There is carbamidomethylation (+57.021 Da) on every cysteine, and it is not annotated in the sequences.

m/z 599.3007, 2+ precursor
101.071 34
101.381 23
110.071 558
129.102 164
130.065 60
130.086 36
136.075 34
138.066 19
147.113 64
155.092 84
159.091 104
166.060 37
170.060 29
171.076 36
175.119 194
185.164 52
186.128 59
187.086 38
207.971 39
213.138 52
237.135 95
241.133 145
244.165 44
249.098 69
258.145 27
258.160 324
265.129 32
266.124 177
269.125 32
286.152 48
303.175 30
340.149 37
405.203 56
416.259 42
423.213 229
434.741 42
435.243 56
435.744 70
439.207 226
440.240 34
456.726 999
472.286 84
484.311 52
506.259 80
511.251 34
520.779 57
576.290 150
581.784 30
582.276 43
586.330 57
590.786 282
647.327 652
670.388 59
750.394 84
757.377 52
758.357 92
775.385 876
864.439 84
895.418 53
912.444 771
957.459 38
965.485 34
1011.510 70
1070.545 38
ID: WVHQACLQR
Probability: 99%
Close rivals: none
Modified residues: only the fixed ones | Monoisotopic mass: 1196.5873 Da | Precursor error: -0.4 ppm | Share of listed intensity explained: 74% | Backbone bonds with an ion: 8 of 8 | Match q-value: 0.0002 | Species: Homo sapiens | Neutral mass: 1196.587 Da | Residues whose order the peaks leave open: none
Interpreted peaks: y1 175.119, y2 303.175, y3 416.259, y4 576.290, y5 647.327, y6 775.385, y7 912.444, y7^2 456.726, y8 1011.510, y8^2 506.259, b2 286.152, b3 423.213, b7 895.418, y6-NH3 758.357, b3-H2O 405.203, b7-H2O^2 439.207, a2 258.160, p-NH3^2 590.786, int(VH) 237.135, int(HQ) 266.124, immonium Q 101.071, immonium H 110.071, immonium W 159.091

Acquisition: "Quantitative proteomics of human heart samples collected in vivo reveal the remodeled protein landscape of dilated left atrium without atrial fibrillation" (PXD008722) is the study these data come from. Sampled organism(s): Homo sapiens. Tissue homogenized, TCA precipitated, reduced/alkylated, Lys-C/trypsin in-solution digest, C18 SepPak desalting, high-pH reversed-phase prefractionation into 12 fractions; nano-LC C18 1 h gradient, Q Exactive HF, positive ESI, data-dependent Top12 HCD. Sample details: material: right atrium biopsy; clinical group: mitral valve regurgitation; fraction: 11. The protease used was trypsin. Acquired with HCD fragmentation.